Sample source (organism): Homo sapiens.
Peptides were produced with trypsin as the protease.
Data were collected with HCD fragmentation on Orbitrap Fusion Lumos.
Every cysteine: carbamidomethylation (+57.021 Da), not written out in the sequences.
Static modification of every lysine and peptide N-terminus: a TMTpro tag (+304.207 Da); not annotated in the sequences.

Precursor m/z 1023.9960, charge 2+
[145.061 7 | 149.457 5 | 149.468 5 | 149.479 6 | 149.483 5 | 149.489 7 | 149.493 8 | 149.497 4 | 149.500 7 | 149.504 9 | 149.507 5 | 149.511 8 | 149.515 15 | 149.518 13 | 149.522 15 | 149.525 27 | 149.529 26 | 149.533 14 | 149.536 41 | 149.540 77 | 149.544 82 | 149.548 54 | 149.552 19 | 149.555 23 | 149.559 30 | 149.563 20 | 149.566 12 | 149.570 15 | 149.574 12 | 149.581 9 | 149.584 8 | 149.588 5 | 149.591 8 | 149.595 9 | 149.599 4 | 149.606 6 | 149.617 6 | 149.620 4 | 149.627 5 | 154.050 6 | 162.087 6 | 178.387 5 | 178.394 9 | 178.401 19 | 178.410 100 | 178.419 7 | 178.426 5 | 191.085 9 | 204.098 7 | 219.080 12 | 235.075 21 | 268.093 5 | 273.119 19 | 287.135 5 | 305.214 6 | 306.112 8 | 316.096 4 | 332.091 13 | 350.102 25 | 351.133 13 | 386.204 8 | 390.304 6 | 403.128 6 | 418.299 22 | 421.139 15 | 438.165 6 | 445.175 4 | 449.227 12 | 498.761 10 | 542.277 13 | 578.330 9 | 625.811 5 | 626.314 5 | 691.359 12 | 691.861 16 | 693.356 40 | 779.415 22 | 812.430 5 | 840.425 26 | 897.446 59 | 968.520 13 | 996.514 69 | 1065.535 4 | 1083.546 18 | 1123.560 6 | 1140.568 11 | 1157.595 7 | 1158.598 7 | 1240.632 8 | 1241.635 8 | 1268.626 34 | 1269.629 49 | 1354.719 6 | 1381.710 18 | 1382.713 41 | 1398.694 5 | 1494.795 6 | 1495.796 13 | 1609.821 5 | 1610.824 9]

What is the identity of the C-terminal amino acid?
Asparagine, N.

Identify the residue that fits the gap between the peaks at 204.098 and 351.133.
For a gap of 147.035, the match is methionine (M) with oxidation, with residue mass 147.035.

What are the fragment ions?
204.098 -> y_2 +AN, 351.133 -> y_3 +M[+15.9949], 438.165 -> y_4 +S, 418.299 -> b_1 +L, 578.330 -> b_2 +C, 693.356 -> b_3 +D, 840.425 -> b_4 +F, 897.446 -> b_5 +G, 996.514 -> b_6 +V, 1083.546 -> b_7 +S, 1140.568 -> b_8 +G, 1268.626 -> b_9 +Q, 1381.710 -> b_10 +L, 1494.795 -> b_11 +I, 1609.821 -> b_12 +D, 287.135 -> y_3-CH4SO, 421.139 -> y_4-NH3, 1065.535 -> b_7-H2O, 390.304 -> a_1, 812.430 -> a_4, 968.520 -> a_6, 1240.632 -> a_9, 273.119 -> internal-SGQ, 306.112 -> internal-SM[+15.9949]A, 332.091 -> internal-DSM[+15.9949]-H2O, 350.102 -> internal-DSM[+15.9949], 386.204 -> internal-SGQL, 305.214 -> intact tag, 1241.635 -> a_9 iso1, 1269.629 -> b_9 iso1, 1610.824 -> b_12 iso1

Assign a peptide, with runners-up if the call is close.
{"LCDFGVSGQLIDSM[+15.9949]AN": 0.99}

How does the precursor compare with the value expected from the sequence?
Computed m/z 1023.9934, giving +2.5 ppm error.

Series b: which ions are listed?
b1, b2, b3, b4, b5, b6, b7, b8, b9, b10, b11 and b12.

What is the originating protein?
Dual specificity mitogen-activated protein kinase kinase 1 (MAP2K1, Q02750), residues 206 to 221; number of other genes with the same peptide: 1.

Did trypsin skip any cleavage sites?
None were missed.